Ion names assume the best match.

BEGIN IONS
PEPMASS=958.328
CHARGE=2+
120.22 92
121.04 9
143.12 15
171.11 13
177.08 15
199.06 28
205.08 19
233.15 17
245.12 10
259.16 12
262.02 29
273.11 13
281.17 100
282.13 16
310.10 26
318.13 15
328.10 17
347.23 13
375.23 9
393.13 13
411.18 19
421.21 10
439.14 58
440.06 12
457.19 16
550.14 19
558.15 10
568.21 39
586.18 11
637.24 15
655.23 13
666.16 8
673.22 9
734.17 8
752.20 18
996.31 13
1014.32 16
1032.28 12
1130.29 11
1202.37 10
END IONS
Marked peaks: 281.17 = y(2) +FD, 655.23 = y(6), 259.16 = b(2) +EE, 1130.29 = b(9), 637.24 = y(6)-H2O, 328.10 = b(3)-H3PO4, 457.19 = b(4)-H3PO4, 586.18 = b(5)-H3PO4, 666.16 = b(5)-H2O, 673.22 = b(6)-H3PO4, 1032.28 = b(9)-H3PO4, 120.22 = imm F
Assignment: EES[Phospho]EESEDDMGFGLFD
Confidence in the match: low
Alternatives: EES[Phospho]EESDEDMGFGLFD (low); EESEES[Phospho]EDDMGFGLFD (very low)
Measured neutral mass: 1914.641 Da

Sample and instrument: The sample under study is from Mus musculus. Analysis was carried out on Orbitrap Fusion Lumos. Fragment m/z values are accurate only to about 0.5.